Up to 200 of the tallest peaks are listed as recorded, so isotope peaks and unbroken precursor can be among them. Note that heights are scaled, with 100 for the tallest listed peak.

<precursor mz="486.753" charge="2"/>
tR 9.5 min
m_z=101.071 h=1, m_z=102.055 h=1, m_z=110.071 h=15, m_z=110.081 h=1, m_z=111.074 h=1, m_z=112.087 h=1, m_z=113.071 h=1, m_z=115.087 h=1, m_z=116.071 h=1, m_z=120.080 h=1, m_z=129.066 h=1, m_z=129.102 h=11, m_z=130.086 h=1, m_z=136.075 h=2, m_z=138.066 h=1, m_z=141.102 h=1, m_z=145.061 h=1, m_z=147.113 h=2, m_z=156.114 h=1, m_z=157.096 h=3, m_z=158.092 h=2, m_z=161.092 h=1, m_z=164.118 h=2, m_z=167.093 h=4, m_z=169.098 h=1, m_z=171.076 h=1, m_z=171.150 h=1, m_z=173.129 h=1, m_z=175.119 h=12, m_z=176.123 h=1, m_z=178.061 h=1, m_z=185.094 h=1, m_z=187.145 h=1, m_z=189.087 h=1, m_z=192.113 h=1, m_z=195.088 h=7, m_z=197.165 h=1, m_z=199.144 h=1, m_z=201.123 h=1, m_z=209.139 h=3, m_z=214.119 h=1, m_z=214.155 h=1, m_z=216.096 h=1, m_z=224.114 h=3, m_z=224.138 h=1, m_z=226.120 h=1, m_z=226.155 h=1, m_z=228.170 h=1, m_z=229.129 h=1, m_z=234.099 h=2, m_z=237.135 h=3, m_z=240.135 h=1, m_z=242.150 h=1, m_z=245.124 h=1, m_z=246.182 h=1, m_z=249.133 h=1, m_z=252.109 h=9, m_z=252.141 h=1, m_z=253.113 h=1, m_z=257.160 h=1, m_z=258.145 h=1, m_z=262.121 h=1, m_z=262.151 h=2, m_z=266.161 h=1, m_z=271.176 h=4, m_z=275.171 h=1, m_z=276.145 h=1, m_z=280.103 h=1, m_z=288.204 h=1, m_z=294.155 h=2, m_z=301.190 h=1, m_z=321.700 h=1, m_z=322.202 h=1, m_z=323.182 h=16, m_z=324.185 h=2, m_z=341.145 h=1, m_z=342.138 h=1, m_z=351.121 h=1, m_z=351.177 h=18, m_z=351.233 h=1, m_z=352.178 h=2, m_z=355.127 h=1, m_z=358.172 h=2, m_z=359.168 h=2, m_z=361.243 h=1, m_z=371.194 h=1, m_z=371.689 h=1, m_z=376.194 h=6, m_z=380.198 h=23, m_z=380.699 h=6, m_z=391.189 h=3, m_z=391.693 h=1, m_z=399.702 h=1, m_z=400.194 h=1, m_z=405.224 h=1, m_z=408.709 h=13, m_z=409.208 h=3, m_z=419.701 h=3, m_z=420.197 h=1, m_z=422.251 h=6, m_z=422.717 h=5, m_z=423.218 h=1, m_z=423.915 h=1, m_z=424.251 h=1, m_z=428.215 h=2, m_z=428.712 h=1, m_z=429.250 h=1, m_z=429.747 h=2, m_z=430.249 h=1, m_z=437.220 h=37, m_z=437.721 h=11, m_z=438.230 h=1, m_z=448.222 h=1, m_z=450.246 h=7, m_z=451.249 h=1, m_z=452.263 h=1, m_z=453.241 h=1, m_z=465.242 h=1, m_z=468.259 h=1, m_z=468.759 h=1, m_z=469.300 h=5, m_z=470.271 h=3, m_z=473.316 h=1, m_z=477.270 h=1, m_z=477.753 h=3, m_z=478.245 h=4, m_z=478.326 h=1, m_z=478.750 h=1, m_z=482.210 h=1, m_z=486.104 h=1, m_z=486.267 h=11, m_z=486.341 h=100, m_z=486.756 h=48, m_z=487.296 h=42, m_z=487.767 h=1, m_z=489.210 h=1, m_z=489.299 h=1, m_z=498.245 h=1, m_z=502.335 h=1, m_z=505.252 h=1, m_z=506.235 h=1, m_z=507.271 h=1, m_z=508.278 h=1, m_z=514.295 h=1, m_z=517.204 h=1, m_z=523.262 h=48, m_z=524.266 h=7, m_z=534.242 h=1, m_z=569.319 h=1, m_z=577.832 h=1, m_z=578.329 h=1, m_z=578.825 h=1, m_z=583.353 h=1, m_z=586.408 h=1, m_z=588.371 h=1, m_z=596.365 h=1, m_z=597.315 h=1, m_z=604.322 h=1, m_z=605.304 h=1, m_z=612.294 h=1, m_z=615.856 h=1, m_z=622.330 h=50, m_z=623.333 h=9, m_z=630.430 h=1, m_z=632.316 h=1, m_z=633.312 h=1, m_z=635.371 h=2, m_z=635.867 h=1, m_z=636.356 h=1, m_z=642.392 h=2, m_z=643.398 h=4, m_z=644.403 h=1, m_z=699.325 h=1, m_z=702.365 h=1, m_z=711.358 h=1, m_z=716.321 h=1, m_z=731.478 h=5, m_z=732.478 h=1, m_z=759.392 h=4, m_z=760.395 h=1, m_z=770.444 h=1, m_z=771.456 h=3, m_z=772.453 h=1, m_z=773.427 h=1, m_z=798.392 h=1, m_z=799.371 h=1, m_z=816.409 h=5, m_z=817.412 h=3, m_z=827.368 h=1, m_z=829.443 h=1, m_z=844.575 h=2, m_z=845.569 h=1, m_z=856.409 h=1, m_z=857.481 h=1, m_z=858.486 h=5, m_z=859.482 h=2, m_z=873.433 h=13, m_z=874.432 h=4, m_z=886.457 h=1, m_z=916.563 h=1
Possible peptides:
1. VGGHVFNSR [99%]
Intensity explained: 61%
Measured neutral mass: 971.491 Da
Residues whose order the peaks leave open: none
Fragment assignments: 175.119 y1, 262.151 y2, 376.194 y3, 523.262 y4, 622.330 y5, 759.392 y6, 380.198 y6++, 816.409 y7, 408.709 y7++, 873.433 y8, 437.220 y8++, 157.096 b2, 214.119 b3, 351.177 b4, 450.246 b5, 597.315 b6, 711.358 b7, 798.392 b8, 399.702 b8++, 158.092 y1-NH3, 245.124 y2-NH3, 359.168 y3-NH3, 505.252 y4-H2O, 506.235 y4-NH3, 604.322 y5-H2O, 605.304 y5-NH3, 371.194 y6-H2O++, 371.689 y6-NH3++, 400.194 y7-NH3++, 856.409 y8-NH3, 428.215 y8-H2O++, 391.189 b8-NH3++, 129.102 a2, 323.182 a4, 422.251 a5, 569.319 a6, 477.753 p-H2O++, 478.245 p-NH3++, 486.756 p++, 167.093 GH-CO internal, 195.088 GH internal, 209.139 HV-CO internal, 237.135 HV internal, 252.109 GGH internal, 294.155 GHV internal, 448.222 VFNS internal, 498.245 HVFN internal, 110.071 Imm-H, 112.087 Imm-R-NH3, 120.080 Imm-F, 111.074 Imm-H iso1, 176.123 y1 iso1, 253.113 GGH internal iso1, 324.185 a4 iso1, 352.178 b4 iso1, 380.699 y6++ iso1, 391.693 b8-NH3++ iso1, 409.208 y7++ iso1, 437.721 y8++ iso1, 451.249 b5 iso1, 478.750 p-NH3++ iso1, 524.266 y4 iso1, 623.333 y5 iso1, 760.395 y6 iso1, 817.412 y7 iso1, 874.432 y8 iso1

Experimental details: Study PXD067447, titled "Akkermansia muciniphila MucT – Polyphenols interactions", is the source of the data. Origin (species): Akkermansia muciniphila ATCC BAA-835. Conditions of this sample: strain: MucT (ATCC BAA-835); material: cells; medium: basal medium; treatment: vehicle control; time: 12 h. Enzyme used for proteolysis: trypsin. Spectra were acquired by HCD fragmentation; the instrument was Orbitrap Exploris 480.